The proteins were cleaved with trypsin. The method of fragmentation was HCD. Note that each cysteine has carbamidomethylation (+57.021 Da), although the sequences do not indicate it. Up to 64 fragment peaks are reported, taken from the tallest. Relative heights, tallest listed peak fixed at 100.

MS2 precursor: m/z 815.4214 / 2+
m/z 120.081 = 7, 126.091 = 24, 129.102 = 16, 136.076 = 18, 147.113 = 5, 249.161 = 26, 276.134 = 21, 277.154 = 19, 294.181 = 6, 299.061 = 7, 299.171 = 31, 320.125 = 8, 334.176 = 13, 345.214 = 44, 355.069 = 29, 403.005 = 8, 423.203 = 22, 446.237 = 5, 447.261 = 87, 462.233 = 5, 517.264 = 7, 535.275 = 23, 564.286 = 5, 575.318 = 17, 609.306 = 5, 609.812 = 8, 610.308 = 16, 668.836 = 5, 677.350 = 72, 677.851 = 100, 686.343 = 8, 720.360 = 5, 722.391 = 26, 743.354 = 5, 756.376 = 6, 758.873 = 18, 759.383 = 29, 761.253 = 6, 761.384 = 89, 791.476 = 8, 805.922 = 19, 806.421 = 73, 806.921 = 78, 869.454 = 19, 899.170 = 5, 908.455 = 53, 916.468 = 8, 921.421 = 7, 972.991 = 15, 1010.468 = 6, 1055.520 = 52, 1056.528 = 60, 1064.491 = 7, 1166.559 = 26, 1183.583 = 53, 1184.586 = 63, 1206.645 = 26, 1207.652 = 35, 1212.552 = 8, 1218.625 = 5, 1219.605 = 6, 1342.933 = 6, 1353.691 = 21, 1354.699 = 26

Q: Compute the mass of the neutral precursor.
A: Neutral mass: 1628.828 Da; formula: (m/z − 1.00728) × 2.

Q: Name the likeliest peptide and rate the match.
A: IYK[Acetyl]QFFPFGDPTK 99%

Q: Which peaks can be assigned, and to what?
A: Imm-F (120.081) | Imm-K(ac)-NH3 (126.091) | y_1-H2O (129.102) | Imm-Y (136.076) | y_1 (147.113) | a_2 (249.161) | internal QF (276.134) | b_2 (277.154) | internal K[Acetyl]Q (299.171) | internal FGD (320.125) | internal YK[Acetyl] (334.176) | y_3 (345.214) | internal QFF (423.203) | internal K[Acetyl]QF (446.237) | b_3 (447.261) | internal YK[Acetyl]Q (462.233) | y_5 (517.264) | b_4 (575.318) | internal YK[Acetyl]QF (609.306) | y_11-NH3^2+ (668.836) | y_11^2+ (677.350) | y_11^2+ isotope (677.851) | b_5 (722.391) | y_12^2+ (758.873) | y_7 (761.384) | precursor-H2O^2+ (806.421) | precursor-H2O^2+ isotope (806.921) | b_6 (869.454) | y_8 (908.455) | y_9 (1055.520) | y_9 isotope (1056.528) | y_10-NH3 (1166.559) | y_10 (1183.583) | y_10 isotope (1184.586) | y_11 (1353.691) | y_11 isotope (1354.699)